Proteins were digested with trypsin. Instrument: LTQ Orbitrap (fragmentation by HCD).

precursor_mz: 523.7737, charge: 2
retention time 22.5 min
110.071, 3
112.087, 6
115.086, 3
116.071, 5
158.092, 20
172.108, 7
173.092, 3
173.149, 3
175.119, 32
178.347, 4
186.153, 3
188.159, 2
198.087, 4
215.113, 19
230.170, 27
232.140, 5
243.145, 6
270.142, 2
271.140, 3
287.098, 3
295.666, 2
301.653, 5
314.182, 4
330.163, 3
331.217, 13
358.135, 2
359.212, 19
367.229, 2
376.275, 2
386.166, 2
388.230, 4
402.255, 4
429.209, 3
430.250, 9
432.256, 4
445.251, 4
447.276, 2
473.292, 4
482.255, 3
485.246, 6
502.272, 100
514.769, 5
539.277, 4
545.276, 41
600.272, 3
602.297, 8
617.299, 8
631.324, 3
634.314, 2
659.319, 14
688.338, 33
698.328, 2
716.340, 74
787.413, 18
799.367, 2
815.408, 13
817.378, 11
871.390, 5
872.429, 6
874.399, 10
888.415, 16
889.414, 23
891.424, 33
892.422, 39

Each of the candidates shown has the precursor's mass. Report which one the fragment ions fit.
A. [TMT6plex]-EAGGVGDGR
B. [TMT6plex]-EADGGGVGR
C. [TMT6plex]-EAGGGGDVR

B, that is, [TMT6plex]-EADGGGVGR. Count the b and y ions that match: 8 for A, 15 for B and 6 for C.

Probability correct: 99%
Peak labels: immonium R-17 = 112.087, y1-17 = 158.092, y1 = 175.119, y2-17 = 215.113, whole tag = 230.170, y2 = 232.140, int(GGGV) = 271.140, int(DGGG) = 287.098, y3-17 = 314.182, a1 = 331.217, b1 = 359.212, y4 = 388.230, a2 = 402.255, b2 = 430.250, y5 = 445.251, y6-17 = 485.246, y6 = 502.272, precursor-18^2 = 514.769, b3 = 545.276, y7-17 = 600.272, b4 = 602.297, y7 = 617.299, a5 = 631.324, b5 = 659.319, y8 = 688.338, b6-18 = 698.328, b6 = 716.340, a7 = 787.413, b7 = 815.408, b8 = 872.429